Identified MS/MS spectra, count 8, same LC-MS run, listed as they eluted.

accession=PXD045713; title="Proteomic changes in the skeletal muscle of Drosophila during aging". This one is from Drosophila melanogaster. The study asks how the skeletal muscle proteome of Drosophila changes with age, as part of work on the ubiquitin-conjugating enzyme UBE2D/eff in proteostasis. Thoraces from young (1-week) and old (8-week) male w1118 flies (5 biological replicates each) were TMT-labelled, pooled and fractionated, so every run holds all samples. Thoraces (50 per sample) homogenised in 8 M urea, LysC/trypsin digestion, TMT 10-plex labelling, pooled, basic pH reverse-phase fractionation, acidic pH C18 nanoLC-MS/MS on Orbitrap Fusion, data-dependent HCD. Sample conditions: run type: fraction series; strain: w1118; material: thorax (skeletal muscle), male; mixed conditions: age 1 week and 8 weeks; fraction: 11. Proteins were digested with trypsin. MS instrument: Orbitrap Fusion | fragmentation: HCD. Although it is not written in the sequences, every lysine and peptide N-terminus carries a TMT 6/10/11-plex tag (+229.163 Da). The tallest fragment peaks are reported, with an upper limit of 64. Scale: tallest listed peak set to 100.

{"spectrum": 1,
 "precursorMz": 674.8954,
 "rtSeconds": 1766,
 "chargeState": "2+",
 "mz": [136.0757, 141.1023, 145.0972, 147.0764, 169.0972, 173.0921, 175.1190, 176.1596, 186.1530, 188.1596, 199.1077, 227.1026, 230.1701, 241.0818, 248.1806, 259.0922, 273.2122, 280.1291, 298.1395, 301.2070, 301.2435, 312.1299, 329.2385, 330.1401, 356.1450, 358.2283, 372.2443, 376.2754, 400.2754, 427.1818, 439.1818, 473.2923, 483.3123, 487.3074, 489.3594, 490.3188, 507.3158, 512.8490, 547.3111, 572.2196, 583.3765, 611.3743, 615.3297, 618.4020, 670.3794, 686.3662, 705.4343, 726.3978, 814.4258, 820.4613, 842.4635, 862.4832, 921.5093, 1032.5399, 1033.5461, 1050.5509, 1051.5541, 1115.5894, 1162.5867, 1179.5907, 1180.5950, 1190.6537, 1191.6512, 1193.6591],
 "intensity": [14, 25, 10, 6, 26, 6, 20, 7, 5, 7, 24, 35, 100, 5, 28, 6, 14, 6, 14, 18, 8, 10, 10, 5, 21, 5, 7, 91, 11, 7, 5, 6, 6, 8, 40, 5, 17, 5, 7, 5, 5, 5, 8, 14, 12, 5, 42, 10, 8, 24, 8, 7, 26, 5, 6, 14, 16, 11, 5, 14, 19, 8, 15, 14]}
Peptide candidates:
1) AATAGATAEK (fairly high)
What each peak is: 230.1701 cleaved tag | 273.2122 a1 | 301.2070 b1 | 372.2443 b2 | 376.2754 y1 | 473.2923 b3 | 487.3074 y2-18

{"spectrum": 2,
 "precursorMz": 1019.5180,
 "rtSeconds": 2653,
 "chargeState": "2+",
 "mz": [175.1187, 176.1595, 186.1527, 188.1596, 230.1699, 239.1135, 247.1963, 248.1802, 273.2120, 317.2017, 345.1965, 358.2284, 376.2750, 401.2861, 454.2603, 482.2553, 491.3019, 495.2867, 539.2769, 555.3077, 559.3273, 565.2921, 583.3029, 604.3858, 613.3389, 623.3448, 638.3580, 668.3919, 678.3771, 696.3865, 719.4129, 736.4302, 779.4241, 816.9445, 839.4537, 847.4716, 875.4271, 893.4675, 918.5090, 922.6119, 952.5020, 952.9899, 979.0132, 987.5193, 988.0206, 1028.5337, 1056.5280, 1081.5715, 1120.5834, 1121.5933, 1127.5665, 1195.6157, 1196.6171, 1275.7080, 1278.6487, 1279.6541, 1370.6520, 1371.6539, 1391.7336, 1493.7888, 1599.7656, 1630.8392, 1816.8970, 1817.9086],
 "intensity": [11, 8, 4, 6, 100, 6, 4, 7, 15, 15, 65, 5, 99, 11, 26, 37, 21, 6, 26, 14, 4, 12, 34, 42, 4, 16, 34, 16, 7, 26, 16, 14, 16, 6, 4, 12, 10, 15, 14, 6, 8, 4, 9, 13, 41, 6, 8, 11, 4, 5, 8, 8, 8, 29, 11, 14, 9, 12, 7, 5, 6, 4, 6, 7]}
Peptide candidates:
1) DHTLM[+15.9949]NYAQDIDK (high)
What each peak is: 230.1699 cleaved tag | 239.1135 internal-HT | 317.2017 a1 | 345.1965 b1 | 376.2750 y1 | 454.2603 a2 | 482.2553 b2 | 491.3019 y2 | 555.3077 a3 | 565.2921 b3-18 | 583.3029 b3 | 604.3858 y3 | 668.3919 a4 | 678.3771 b4-18 | 696.3865 b4 | 719.4129 y4 | 779.4241 b5-64 | 847.4716 y5 | 893.4675 b6-64 | 918.5090 y6 | 987.5193 parent-64^2 | 1056.5280 b7-64 | 1081.5715 y7 | 1127.5665 b8-64 | 1195.6157 y8 | 1196.6171 y8 M+1 | 1278.6487 y9-64 | 1279.6541 y9-64 M+1 | 1370.6520 b10-64 | 1371.6539 b10-64 M+1 | 1391.7336 y10-64

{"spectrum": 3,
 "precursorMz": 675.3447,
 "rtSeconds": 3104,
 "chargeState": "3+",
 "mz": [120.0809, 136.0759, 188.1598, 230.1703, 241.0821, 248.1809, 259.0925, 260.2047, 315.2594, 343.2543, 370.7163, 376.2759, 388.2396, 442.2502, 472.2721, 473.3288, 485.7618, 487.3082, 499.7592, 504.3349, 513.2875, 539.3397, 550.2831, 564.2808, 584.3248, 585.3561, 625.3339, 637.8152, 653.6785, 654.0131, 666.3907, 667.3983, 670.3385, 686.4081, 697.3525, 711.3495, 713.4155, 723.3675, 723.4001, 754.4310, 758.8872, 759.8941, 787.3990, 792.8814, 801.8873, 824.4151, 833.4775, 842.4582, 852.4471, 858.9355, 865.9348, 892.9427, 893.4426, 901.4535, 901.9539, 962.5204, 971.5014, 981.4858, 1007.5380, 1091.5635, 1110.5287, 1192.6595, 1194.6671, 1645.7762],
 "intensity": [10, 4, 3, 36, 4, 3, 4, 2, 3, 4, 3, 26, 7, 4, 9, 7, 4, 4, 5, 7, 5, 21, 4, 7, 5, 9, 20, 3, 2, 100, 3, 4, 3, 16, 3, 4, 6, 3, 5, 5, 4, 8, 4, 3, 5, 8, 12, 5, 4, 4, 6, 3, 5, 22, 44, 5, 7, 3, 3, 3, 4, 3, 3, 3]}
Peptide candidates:
1) M[+15.9949]EAAREEEFFYK (high)
What each peak is: 120.0809 F immonium | 136.0759 Y immonium | 230.1703 cleaved tag | 376.2759 y1 | 442.2502 b2-64 | 513.2875 b3-64 | 539.3397 y2 | 584.3248 b4-64 | 654.0131 parent-64^3 | 686.4081 y3 | 759.8941 y10^2 | 787.3990 b5-17 | 824.4151 y11^2 | 833.4775 y4 | 962.5204 y5 | 1091.5635 y6

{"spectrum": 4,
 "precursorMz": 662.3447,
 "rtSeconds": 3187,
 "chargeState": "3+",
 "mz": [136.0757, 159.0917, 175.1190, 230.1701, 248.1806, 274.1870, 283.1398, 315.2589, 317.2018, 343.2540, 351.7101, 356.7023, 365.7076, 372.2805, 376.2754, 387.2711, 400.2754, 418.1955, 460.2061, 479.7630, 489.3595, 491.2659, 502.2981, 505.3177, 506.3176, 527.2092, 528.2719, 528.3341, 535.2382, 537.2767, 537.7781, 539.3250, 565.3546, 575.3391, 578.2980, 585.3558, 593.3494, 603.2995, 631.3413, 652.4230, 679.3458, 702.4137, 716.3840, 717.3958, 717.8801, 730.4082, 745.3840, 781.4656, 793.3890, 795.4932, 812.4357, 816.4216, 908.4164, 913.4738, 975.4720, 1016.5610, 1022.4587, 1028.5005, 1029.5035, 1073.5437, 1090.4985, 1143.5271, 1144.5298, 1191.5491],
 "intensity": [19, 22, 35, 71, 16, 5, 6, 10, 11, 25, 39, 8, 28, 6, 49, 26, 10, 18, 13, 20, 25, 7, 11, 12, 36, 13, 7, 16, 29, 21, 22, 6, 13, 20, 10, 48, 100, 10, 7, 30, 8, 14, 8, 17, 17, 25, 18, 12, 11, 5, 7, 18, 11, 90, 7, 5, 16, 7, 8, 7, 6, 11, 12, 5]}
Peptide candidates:
1) GLQGPLTDEELYQHR (fairly high)
What each peak is: 136.0757 Y immonium | 175.1190 y1 | 230.1701 cleaved tag | 372.2805 a2 | 400.2754 b2 | 528.3341 b3 | 585.3558 b4 | 603.2995 y4 | 716.3840 y5 | 793.3890 y13^2 | 795.4932 b6

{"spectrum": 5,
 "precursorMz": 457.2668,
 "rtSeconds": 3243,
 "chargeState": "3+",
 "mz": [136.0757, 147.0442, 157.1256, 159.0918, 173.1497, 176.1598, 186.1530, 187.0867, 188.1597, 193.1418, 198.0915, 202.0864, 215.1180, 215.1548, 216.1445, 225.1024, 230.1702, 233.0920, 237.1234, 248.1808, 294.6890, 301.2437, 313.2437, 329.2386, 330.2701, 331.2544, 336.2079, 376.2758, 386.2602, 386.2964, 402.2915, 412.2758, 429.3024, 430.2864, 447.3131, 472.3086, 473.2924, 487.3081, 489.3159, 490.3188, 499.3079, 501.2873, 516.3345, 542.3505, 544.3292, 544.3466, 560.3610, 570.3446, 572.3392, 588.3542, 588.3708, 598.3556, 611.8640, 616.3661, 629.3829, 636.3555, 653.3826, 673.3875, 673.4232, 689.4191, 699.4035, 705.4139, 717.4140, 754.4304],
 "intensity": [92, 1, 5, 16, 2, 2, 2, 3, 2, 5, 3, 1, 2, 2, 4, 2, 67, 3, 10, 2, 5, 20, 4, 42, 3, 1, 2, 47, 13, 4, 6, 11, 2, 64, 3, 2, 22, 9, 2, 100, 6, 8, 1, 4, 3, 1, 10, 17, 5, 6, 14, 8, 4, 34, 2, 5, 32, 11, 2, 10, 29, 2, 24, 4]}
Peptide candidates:
1) VTWTYNK (high)
What each peak is: 136.0757 Y immonium | 159.0918 W immonium | 230.1702 cleaved tag | 301.2437 a1 | 329.2386 b1 | 376.2758 y1 | 402.2915 a2 | 412.2758 b2-18 | 430.2864 b2 | 472.3086 y2-18 | 473.2924 y2-17 | 490.3188 y2 | 588.3708 a3 | 598.3556 b3-18 | 616.3661 b3 | 636.3555 y3-17 | 653.3826 y3 | 689.4191 a4 | 699.4035 b4-18 | 717.4140 b4 | 754.4304 y4

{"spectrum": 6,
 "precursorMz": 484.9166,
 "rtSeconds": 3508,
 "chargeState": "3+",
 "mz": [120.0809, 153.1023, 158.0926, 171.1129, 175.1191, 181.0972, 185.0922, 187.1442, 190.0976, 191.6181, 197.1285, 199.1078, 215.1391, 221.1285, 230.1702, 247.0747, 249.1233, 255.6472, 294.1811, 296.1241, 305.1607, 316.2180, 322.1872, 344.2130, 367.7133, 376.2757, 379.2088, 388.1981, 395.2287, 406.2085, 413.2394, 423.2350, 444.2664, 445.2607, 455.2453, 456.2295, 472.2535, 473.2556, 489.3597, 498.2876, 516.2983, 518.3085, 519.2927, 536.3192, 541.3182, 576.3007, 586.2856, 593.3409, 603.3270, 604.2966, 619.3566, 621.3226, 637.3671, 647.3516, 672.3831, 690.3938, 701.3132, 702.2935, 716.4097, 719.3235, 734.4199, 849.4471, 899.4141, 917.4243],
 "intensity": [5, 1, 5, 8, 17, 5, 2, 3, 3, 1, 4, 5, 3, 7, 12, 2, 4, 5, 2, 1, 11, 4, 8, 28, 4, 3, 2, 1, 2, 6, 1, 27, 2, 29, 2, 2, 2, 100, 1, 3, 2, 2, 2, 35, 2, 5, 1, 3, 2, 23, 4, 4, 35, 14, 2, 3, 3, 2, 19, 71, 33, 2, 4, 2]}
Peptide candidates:
1) NEMDPTLTFR (high)
What each peak is: 120.0809 F immonium | 158.0926 y1-17 | 171.1129 internal-PT-28 | 175.1191 y1 | 181.0972 internal-PT-18 | 187.1442 internal-TL-28 | 197.1285 internal-TL-18 | 199.1078 internal-PT | 215.1391 internal-TL | 221.1285 internal-TF-28 | 230.1702 cleaved tag | 247.0747 internal-MD | 249.1233 internal-TF | 305.1607 y2-17 | 316.2180 a1 | 322.1872 y2 | 344.2130 b1 | 367.7133 y6^2 | 406.2085 y3-17 | 413.2394 internal-PTLT | 423.2350 y3 | 445.2607 a2 | 455.2453 b2-18 | 456.2295 b2-17 | 473.2556 b2 | 518.3085 y4-18 | 519.2927 y4-17 | 536.3192 y4 | 576.3007 a3 | 586.2856 b3-18 | 604.2966 b3 | 619.3566 y5-18 | 637.3671 y5 | 701.3132 b4-18 | 702.2935 b4-17 | 716.4097 y6-18 | 719.3235 b4 | 734.4199 y6 | 849.4471 y7 | 899.4141 b6-18 | 917.4243 b6

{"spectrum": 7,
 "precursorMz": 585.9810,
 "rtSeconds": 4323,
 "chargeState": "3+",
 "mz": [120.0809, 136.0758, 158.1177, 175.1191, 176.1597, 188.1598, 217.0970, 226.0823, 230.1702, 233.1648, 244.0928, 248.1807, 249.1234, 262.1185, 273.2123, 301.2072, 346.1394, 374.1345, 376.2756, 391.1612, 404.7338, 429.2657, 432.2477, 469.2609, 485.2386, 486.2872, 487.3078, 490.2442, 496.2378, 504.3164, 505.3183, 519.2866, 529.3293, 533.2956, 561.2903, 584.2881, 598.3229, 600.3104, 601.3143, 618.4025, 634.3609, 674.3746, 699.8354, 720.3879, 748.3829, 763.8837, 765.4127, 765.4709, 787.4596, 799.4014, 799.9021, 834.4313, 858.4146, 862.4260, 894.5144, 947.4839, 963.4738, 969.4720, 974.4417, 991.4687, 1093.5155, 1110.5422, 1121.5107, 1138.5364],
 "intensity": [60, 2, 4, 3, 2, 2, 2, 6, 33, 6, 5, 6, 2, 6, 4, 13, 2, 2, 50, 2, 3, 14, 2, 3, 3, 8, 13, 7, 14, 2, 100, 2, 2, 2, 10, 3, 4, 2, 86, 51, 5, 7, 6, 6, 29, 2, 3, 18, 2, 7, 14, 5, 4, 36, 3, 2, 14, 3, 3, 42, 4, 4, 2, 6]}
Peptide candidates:
1) AQGDFNEFIEK (high)
What each peak is: 120.0809 F immonium | 226.0823 internal-NE-18 | 230.1702 cleaved tag | 244.0928 internal-NE | 262.1185 internal-FN | 273.2123 a1 | 301.2072 b1 | 376.2756 y1 | 391.1612 internal-FNE | 429.2657 b2 | 469.2609 b3-17 | 486.2872 b3 | 487.3078 y2-18 | 505.3183 y2 | 584.2881 b4-17 | 601.3143 b4 | 618.4025 y3 | 720.3879 a5 | 748.3829 b5 | 765.4709 y4 | 834.4313 a6 | 862.4260 b6 | 894.5144 y5 | 963.4738 a7 | 974.4417 b7-17 | 991.4687 b7 | 1110.5422 a8 | 1121.5107 b8-17 | 1138.5364 b8

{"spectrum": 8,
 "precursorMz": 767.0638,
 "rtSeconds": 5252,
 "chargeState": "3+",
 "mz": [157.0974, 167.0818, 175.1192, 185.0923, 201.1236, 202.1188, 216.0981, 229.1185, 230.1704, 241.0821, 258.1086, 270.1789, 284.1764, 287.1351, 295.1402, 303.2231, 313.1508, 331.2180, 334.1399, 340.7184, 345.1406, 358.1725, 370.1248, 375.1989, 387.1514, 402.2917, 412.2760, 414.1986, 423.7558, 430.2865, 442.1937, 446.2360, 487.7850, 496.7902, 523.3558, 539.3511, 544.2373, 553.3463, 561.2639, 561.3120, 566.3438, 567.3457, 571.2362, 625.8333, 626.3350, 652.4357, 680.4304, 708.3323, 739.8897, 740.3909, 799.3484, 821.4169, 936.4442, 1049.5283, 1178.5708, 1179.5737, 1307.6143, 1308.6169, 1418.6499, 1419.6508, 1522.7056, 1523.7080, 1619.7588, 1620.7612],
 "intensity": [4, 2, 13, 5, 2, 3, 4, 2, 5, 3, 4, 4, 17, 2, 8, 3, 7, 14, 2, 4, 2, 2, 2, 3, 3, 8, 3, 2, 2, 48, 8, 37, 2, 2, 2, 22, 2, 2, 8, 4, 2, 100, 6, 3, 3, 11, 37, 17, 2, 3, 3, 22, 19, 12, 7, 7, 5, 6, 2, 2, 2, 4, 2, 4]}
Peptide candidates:
1) TVHIPSQEELDIFDAAER (high)
What each peak is: 157.0974 internal-PS-28 | 167.0818 internal-PS-18 | 175.1192 y1 | 185.0923 internal-PS | 201.1236 internal-LD-28 | 216.0981 internal-SQ | 229.1185 internal-LD | 230.1704 cleaved tag | 258.1086 internal-QE | 284.1764 b3^2 | 287.1351 y2-17 | 295.1402 internal-PSQ-18 | 303.2231 a1 | 313.1508 internal-PSQ | 331.2180 b1 | 334.1399 internal-FDA | 340.7184 b4^2 | 345.1406 internal-SQE | 358.1725 y3-17 | 375.1989 y3 | 387.1514 internal-QEE | 402.2917 a2 | 412.2760 b2-18 | 423.7558 b6-18^2 | 430.2865 b2 | 442.1937 internal-PSQE | 446.2360 y4 | 487.7850 b7-18^2 | 496.7902 b7^2 | 539.3511 a3 | 544.2373 y5-17 | 561.2639 y5 | 561.3120 b8^2 | 567.3457 b3 | 571.2362 internal-PSQEE | 625.8333 b9^2 | 626.3350 b9^2 M+1 | 652.4357 a4 | 680.4304 b4 | 708.3323 y6 | 739.8897 b11^2 | 740.3909 b11^2 M+1 | 821.4169 y7 | 936.4442 y8 | 1049.5283 y9 | 1178.5708 y10 | 1179.5737 y10 M+1 | 1307.6143 y11 | 1308.6169 y11 M+1 | 1418.6499 y12-17 | 1419.6508 y12-17 M+1 | 1522.7056 y13 | 1523.7080 y13 M+1 | 1619.7588 y14 | 1620.7612 y14 M+1